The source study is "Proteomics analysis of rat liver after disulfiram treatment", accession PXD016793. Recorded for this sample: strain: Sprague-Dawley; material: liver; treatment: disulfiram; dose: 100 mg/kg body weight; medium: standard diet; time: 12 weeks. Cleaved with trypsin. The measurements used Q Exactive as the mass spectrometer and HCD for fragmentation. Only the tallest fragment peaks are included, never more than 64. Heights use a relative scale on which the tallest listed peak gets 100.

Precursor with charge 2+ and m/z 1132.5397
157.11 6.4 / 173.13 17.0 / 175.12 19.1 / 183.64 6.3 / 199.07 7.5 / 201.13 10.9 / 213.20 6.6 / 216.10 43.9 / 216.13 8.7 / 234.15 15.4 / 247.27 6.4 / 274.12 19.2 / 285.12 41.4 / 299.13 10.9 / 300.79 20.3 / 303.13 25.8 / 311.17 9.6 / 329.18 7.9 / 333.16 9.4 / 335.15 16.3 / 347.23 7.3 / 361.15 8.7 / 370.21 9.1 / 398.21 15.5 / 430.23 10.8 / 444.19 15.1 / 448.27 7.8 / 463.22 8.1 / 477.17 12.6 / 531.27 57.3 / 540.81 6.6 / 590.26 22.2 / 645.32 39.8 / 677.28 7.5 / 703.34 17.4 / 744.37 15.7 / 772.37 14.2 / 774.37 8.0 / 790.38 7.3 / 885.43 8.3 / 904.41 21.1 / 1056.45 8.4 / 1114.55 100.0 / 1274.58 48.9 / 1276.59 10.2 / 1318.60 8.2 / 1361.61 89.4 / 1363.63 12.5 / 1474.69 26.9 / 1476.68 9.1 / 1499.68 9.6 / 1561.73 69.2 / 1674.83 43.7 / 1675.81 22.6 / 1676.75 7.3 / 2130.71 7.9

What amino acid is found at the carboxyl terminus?
The residue is arginine (R).

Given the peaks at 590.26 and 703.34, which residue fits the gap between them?
The separation is 113.08, consistent with leucine or isoleucine (L/I) at residue mass 113.08.

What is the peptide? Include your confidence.
LC[+57.0215]STQLSLSC[+57.0215]PLC[+57.0215]VNPVC[+57.0215]R
ID confidence: 0.99

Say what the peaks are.
157.11 y1-H2O; 173.13 LS-CO internal; 175.12 y1; 201.13 LS internal; 274.12 b2; 311.17 VNP internal; 333.16 a3; 335.15 y2; 361.15 b3; 430.23 STQL internal; 444.19 b4-H2O; 477.17 C[+57.0215]STQ internal; 531.27 y4; 590.26 b5; 645.32 y5; 703.34 b6; 744.37 y6; 772.37 b7-H2O; 790.38 b7; 904.41 y7; 1114.55 y9; 1274.58 y10; 1361.61 y11; 1474.69 y12; 1561.73 y13; 1674.83 y14

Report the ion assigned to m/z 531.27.
mz=531.27; ion=y4; description=the last 4 residues (PVCR), charge 1+

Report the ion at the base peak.
The signal at m/z 1114.55 is annotated y9: the last 9 residues (PLCVNPVCR), charge 1+.

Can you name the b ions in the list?
b2, b3, b5, b6 and b7.